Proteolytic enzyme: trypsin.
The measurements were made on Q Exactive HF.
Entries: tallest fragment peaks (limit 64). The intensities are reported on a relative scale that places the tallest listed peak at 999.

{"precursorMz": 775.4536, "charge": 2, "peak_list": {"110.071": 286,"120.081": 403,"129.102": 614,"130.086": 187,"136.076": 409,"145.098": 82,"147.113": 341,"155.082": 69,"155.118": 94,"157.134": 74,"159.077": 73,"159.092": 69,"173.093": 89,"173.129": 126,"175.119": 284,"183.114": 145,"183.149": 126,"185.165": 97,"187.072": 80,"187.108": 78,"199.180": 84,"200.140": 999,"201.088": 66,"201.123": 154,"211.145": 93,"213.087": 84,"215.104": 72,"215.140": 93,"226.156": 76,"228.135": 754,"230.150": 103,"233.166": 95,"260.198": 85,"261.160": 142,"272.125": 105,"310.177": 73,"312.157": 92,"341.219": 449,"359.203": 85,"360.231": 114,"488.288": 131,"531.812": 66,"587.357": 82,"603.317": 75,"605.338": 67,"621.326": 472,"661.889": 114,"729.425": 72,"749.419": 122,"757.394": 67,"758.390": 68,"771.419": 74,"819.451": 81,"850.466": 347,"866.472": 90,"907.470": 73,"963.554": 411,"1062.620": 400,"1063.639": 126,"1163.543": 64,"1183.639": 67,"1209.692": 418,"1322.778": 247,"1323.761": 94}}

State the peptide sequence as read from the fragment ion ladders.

The precursor ion (m/z 775.4536, charge 2+) has a neutral mass of 1548.893 Da.

y fragments, read from the C-terminus, starting with one water and one proton (19.018):
y1 147.113: +128.095 = K
y2 310.177: +163.064 = Y
y? 621.326: +311.149 = an unread stretch
y? 749.419: +128.093 = K
y? 850.466: +101.047 = T
y? 963.554: +113.088 = L/I
y? 1062.620: +99.066 = V
y? 1209.692: +147.072 = F
y? 1322.778: +113.086 = L/I
From the last y ion up to MH+: 227.12 = perhaps A + R, or L/I + N, or Q + V (order unknown)

Take a proton (1.007) as the start and read the b series from the N-terminus:
b2 228.135: +227.128 = perhaps A + R, or L/I + N, or Q + V (order unknown)
b3 341.219: +113.084 = L/I
b4 488.288: +147.069 = F
b5 587.357: +99.069 = V

The steps fix [227.128]LFVLTK[311.149]YK, where a mass stands for residues that they leave open. L stands for leucine or isoleucine, which have the same mass.

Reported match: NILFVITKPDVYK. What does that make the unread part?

227.128 = NI (calculated 227.127)
311.149 = PDV (calculated 311.148)
Calculated mass 1548.892 Da; observed 1548.893 Da.

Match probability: 99%
Peak annotations:
y1 147.113
y2 310.177
y5 621.326
y6 749.419
y7 850.466
y8 963.554
y9 1062.620
y9^2 531.812
y10 1209.692
y11 1322.778
y11^2 661.889
b2 228.135
b3 341.219
b4 488.288
b5 587.357
y1-H2O 129.102
y1-NH3 130.086
y5-H2O 603.317
a2 200.140
DV-CO internal 187.108
PD internal 213.087
DV internal 215.104
IT internal 215.140
KP internal 226.156
TK internal 230.150
LF-CO internal 233.166
LF internal 261.160
PDV internal 312.157
LFV internal 360.231
F immonium 120.081
Y immonium 136.076